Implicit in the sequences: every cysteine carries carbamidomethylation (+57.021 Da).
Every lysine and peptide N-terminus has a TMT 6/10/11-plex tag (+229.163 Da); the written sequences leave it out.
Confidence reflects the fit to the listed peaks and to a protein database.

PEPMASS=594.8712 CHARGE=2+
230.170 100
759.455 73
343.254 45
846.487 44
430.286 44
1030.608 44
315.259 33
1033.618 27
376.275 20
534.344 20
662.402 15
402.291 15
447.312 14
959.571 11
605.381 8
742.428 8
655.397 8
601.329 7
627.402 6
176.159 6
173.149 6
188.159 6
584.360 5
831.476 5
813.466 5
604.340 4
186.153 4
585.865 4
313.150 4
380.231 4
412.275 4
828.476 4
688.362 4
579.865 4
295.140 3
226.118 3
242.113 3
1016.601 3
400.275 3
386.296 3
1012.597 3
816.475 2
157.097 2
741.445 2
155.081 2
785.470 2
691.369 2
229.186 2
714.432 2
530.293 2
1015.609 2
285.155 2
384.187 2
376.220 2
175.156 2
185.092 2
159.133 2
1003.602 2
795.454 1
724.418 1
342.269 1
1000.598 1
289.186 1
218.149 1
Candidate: LSPGASAK [99%]
Elemental formula: C47[13C]8H95N11[15N]2O15
Theoretical neutral mass: 1187.7280 Da
Mass error: -0.1 ppm
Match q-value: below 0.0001
Protein match: 39 kDa FK506-binding nuclear protein (Fkbp39, P54397)
Species: Drosophila melanogaster
Neutral mass: 1187.728 Da
Order not shown by the fragments: none
What each peak is: 230.170 is intact tag; 759.455 is y_6; 343.254 is b_1; 846.487 is y_7; 430.286 is b_2; 315.259 is a_1; 376.275 is y_1; 534.344 is y_3; 662.402 is y_5; 402.291 is a_2; 447.312 is y_2; 605.381 is y_4; 742.428 is b_6; 655.397 is b_5; 627.402 is a_5; 584.360 is b_4; 813.466 is b_7; 585.865 is precursor-H2O²⁺; 313.150 is SPGA internal; 380.231 is y_6²⁺; 412.275 is b_2-H2O; 828.476 is y_7-H2O; 226.118 is PGA internal; 242.113 is SPG internal; 157.097 is SP-CO internal; 741.445 is y_6-H2O; 155.081 is PG internal; 785.470 is a_7; 714.432 is a_6; 384.187 is PGASA internal; 185.092 is SP internal; 795.454 is b_7-H2O; 724.418 is b_6-H2O

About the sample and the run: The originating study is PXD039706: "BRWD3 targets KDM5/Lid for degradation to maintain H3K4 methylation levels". Sample organism: Drosophila melanogaster. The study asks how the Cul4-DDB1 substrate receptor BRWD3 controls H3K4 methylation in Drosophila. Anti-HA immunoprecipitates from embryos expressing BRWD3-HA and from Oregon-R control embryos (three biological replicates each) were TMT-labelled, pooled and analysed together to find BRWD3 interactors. Proteins were subjected to digestion with trypsin. The mass spectrometer used was Orbitrap Fusion, with HCD as the fragmentation method.